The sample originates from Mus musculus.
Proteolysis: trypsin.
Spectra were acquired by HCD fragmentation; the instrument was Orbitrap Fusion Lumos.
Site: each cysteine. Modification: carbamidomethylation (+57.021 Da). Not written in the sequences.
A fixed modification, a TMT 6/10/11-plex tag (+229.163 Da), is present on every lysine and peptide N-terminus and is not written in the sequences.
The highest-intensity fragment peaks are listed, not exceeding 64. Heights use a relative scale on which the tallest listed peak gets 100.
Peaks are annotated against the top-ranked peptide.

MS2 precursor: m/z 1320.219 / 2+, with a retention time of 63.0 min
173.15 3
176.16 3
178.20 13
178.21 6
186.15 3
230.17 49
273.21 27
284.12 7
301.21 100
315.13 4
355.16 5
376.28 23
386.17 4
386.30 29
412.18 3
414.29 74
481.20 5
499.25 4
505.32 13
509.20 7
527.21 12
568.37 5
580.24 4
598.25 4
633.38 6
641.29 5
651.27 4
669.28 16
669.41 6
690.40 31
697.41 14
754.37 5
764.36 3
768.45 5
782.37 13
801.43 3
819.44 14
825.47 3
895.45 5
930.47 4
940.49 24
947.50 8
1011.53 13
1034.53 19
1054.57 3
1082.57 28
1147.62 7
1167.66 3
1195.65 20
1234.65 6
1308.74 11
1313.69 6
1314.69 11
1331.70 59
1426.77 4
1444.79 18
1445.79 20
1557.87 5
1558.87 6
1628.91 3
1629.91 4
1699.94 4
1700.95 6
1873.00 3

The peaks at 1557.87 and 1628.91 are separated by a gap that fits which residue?
The gap amounts to 71.04; the matching residue is alanine (A) at residue mass 71.04.

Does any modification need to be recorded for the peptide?
Nope.

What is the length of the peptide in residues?
22 amino acid residues.

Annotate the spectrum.
b1+ 301.21 | b2+ 414.29 | y10+ 1331.70 | tag ion 230.17 | y4+ 690.40 | a2+ 386.30 | b10+ 1082.57 | a1+ 273.21 | b8+ 940.49 | y1+ 376.28 | y11+ isotope 1445.79 | b11+ 1195.65 | y7+ 1034.53 | y11+ 1444.79 | b5+ 697.41 | y5+ 819.44 | y2+ 505.32 | b9+ 1011.53 | internal-PGEAGD 527.21 | y10-NH3+ 1314.69 | b12+ 1308.74 | y6+ 947.50 | internal-PGE 284.12 | y8+ 1147.62 | y14+ isotope 1700.95 | y3+ 633.38 | y9+ 1234.65 | y12+ isotope 1558.87 | y10-H2O+ 1313.69 | a5+ 669.41 | b6+ 768.45 | internal-PGEA 355.16 | y12+ 1557.87 | b4+ 568.37 | y13+ isotope 1629.91 | y6-NH3+ 930.47 | internal-QEG 315.13 | y14+ 1699.94 | y11-H2O+ 1426.77 | a10+ 1054.57 | internal-PGEAG 412.18 | y5-H2O+ 801.43 | a11+ 1167.66 | y13+ 1628.91 | b7+ 825.47

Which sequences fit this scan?
AIPGEAGDAAILPSLSQEGQEK
Est. probability: 99%

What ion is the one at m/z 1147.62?
m/z 1147.62 is identified as y8+, representing the last 8 residues (LSQEGQEK), charge 1+.

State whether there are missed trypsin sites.
It has none.